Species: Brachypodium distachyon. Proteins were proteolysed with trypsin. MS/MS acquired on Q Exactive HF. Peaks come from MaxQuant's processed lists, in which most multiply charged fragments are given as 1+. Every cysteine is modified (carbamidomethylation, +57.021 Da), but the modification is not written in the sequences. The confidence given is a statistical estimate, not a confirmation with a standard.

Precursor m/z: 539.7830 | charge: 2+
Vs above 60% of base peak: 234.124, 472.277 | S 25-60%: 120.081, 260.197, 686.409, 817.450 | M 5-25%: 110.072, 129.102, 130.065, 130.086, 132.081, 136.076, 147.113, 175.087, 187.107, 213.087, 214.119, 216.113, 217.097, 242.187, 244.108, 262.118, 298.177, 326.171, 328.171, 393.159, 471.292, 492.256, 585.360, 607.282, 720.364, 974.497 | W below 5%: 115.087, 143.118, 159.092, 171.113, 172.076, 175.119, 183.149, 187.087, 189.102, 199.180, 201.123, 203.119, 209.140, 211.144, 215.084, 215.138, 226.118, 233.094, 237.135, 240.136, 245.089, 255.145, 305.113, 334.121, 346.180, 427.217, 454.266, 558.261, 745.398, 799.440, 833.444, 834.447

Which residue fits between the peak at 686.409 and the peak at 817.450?
The separation is 131.041, consistent with methionine (M) at residue mass 131.040.

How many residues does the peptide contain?
9 residues.

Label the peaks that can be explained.
147.11: y1; 260.20: y2; 472.28: y4; 585.36: y5; 686.41: y6; 817.45: y7; 262.12: b2; 393.16: b3; 129.10: y1-H2O; 130.09: y1-NH3; 242.19: y2-H2O; 454.27: y4-H2O; 799.44: y7-H2O; 244.11: b2-H2O; 245.09: b2-NH3; 234.12: a2; 183.15: int. LP-CO; 211.14: int. LP; 213.09: int. PN(deam); 215.08: int. MT-H2O; 215.14: int. TL; 233.09: int. MT; 326.17: int. LPN(deam); 328.17: int. MTL-H2O; 346.18: int. MTL; 427.22: int. TLPN(deam); 120.08: Imm-F

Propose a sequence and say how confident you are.
NFMTLPN(deam)IK, firm